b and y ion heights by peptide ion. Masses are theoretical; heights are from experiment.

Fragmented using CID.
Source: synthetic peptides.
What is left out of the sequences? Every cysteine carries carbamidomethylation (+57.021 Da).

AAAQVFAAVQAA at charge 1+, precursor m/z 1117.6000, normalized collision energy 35
<peaks>
588.314, int 50 = b6
659.351, int 80 = b7
677.362, int 20 = y7
730.388, int 210 = b8
829.457, int 679 = b9
957.515, int 300 = b10
1028.552, int 999 = b11
</peaks>

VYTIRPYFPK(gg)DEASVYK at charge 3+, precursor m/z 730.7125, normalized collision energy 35
<peaks>
263.139, int 40 = b2
310.176, int 20 = y2
364.187, int 20 = b3
496.277, int 20 = y4
520.782, int 40 = b8++
567.314, int 30 = y5
575.791, int 999 = y9++
633.372, int 60 = b5
649.325, int 110 = y10++
690.377, int 30 = b10++
696.356, int 40 = y6
747.891, int 20 = b11++
779.383, int 110 = y12++
811.383, int 100 = y7
812.412, int 40 = b12++
847.930, int 20 = b13++
857.433, int 180 = y13++
891.446, int 20 = b14++
893.488, int 50 = b7
913.975, int 100 = y14++
940.981, int 10 = b15++
964.499, int 639 = y15++
1022.512, int 140 = b16++
1040.556, int 240 = b8
1046.031, int 170 = y16++
1053.521, int 20 = y8
1150.574, int 70 = y9
</peaks>

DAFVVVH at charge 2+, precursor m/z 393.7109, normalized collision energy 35
<peaks>
156.077, int 20 = y1
187.071, int 350 = b2
255.145, int 60 = y2
300.679, int 310 = y5++
334.140, int 420 = b3
336.197, int 30 = y6++
354.214, int 390 = y3
433.208, int 250 = b4
453.282, int 869 = y4
532.277, int 40 = b5
600.350, int 999 = y5
631.345, int 10 = b6
</peaks>

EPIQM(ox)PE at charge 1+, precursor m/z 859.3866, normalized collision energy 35
<peaks>
392.149, int 235 = y3
468.245, int 59 = b4
520.207, int 294 = y4
615.281, int 999 = b5
633.291, int 118 = y5
</peaks>

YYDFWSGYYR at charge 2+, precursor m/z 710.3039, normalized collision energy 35
<peaks>
327.134, int 230 = b2
338.182, int 160 = y2
442.161, int 529 = b3
501.246, int 160 = y3
547.241, int 20 = y8++
558.267, int 490 = y4
589.229, int 230 = b4
628.772, int 40 = y9++
645.299, int 999 = y5
775.309, int 340 = b5
831.378, int 819 = y6
862.341, int 150 = b6
919.362, int 50 = b7
978.447, int 390 = y7
1082.425, int 80 = b8
1093.474, int 939 = y8
1245.489, int 50 = b9
1256.537, int 30 = y9
</peaks>